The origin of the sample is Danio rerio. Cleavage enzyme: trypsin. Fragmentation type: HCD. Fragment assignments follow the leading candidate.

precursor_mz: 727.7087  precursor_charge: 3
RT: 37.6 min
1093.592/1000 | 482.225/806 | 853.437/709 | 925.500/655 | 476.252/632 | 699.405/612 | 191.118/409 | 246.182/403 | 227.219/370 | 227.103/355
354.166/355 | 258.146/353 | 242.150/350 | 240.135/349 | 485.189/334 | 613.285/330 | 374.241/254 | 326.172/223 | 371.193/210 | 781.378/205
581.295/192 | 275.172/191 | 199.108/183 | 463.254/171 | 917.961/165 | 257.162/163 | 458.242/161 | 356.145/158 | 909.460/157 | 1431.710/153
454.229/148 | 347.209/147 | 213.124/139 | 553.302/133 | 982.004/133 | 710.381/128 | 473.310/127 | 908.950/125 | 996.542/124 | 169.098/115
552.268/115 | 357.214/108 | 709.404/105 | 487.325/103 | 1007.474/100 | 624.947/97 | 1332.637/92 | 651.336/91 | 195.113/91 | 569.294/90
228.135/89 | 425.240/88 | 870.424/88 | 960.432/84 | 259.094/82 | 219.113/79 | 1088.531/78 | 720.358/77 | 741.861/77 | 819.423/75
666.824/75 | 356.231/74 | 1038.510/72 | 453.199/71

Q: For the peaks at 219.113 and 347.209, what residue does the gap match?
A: The interval measures 128.096 and matches lysine (K), residue mass 128.095.

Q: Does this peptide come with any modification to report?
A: No reportable modification.

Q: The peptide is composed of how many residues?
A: Length: 19 residues.

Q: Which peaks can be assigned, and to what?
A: 275.172 y2 | 374.241 y3 | 473.310 y4 | 699.405 y6 | 925.500 y8 | 463.254 y8++ | 996.542 y9 | 1093.592 y10 | 853.437 y15++ | 917.961 y16++ | 982.004 y17++ | 219.113 b2 | 347.209 b3 | 476.252 b4 | 960.432 b8 | 1088.531 b9 | 741.861 b13++ | 257.162 y2-H2O | 258.146 y2-NH3 | 356.231 y3-H2O | 357.214 y3-NH3 | 908.950 y16-H2O++ | 458.242 b4-H2O | 781.378 b14-H2O++ | 191.118 a2 | 169.098 int. PA | 199.108 int. EP-CO | 227.103 int. EP | 228.135 int. VQ | 259.094 int. EE | 326.172 int. PEV | 356.145 int. EPE | 425.240 int. PEVV | 453.199 int. PEPE | 485.189 int. EPEE | 552.268 int. PEPEV | 553.302 int. PEVVQ | 613.285 int. PEEEK | 651.336 int. PEPEVV | 909.460 y16-H2O++ isotope

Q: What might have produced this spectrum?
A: AFKEPEEEKPAPEPEVVQK
Match confidence: 99%
Also possible: none